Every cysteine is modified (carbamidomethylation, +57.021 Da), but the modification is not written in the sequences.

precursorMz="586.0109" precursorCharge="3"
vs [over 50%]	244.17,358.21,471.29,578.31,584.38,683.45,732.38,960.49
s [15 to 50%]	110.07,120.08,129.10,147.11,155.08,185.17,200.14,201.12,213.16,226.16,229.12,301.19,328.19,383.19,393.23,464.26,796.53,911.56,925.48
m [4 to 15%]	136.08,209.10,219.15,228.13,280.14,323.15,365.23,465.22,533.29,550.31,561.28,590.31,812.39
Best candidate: LAAHANPGLDIVLIGGPK
Probability correct: 99%
PTMs: none
Backbone bonds with an ion: 13 of 17
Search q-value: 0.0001
Neutral mass: 1755.011 Da
Stretches of unproven order: L1-H4, P7-G8
Peak labels: {"y(1)": 147.11, "y(2)": 244.17, "y(3)": 301.19, "y(4)": 358.21, "y(5)": 471.29, "y(6)": 584.38, "y(7)": 683.45, "y(8)": 796.53, "y(9)": 911.56, "b(4)": 393.23, "b(5)": 464.26, "b(6)": 578.31, "b(8)": 732.38, "b(10)": 960.49, "y(1)-H2O": 129.10, "y(2)-H2O": 226.16, "b(6)-NH3": 561.28, "a(4)": 365.23, "a(6)": 550.31, "int. PG": 155.08, "int. IV-CO": 185.17, "int. LD-CO": 201.12, "int. AH": 209.10, "int. IV": 213.16, "int. IGG": 228.13, "int. LD": 229.12, "int. AAH": 280.14, "int. HAN": 323.15, "int. DIV": 328.19, "int. PGLD": 383.19, "H immonium": 110.07}

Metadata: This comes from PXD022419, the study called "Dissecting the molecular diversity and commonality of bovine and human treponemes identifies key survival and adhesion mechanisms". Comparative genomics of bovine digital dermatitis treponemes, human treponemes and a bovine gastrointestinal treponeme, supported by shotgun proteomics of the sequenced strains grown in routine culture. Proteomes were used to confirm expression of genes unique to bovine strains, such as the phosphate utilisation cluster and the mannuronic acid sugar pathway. Sample conditions: organism: Treponema sp. T19; material: cell pellet. The enzyme used for digestion was trypsin. The experiment used Q Exactive as its mass spectrometer.